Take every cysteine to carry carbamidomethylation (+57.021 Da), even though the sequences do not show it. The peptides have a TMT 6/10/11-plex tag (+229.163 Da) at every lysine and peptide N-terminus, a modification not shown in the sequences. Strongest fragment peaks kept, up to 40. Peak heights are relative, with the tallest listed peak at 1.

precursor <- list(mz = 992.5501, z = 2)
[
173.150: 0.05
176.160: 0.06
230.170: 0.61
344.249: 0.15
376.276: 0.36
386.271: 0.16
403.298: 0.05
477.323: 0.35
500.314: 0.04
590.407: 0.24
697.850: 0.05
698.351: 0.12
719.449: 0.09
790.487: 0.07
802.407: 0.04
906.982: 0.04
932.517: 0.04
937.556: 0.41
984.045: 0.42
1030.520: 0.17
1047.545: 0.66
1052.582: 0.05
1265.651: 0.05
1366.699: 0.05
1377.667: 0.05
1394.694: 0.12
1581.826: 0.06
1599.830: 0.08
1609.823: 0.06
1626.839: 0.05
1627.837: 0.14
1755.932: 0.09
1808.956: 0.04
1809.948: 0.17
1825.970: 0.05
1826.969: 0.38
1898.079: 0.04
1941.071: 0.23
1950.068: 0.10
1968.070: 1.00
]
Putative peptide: RNMTSLDFAEITK
Assignment confidence: secure, 99%
Molecular formula: C81[13C]8H148N20[15N]2O26S; Precursor error: -0.4 ppm; Explained intensity: 58%; Backbone bonds with an ion: 9 of 12; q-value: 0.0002; From protein: Large ribosomal subunit protein uL2 (rplB, P60431); Location: 14-26; Organism: Staphylococcus aureus; Order taken from the database: M3-L6
Fragment matches:
y1: 376.276
y2: 477.323
y3: 590.407
y4: 719.449
y5: 790.487
y6: 937.556
y7: 1052.582
b1: 386.271
b2: 500.314
b6: 932.517
b7: 1047.545
b9: 1265.651
b10: 1394.694
b10^2: 697.850
b5-17: 802.407
b7-17: 1030.520
b10-17: 1377.667
a10: 1366.699
prec-17^2: 984.045
tag ion: 230.170

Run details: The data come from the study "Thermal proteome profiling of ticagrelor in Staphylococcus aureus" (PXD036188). Derived from Staphylococcus aureus. Conditions of this sample: tmt mix: ticagrelor doses and temperatures (2D thermal proteome profiling). The proteins were cleaved with trypsin. The data come from Q Exactive.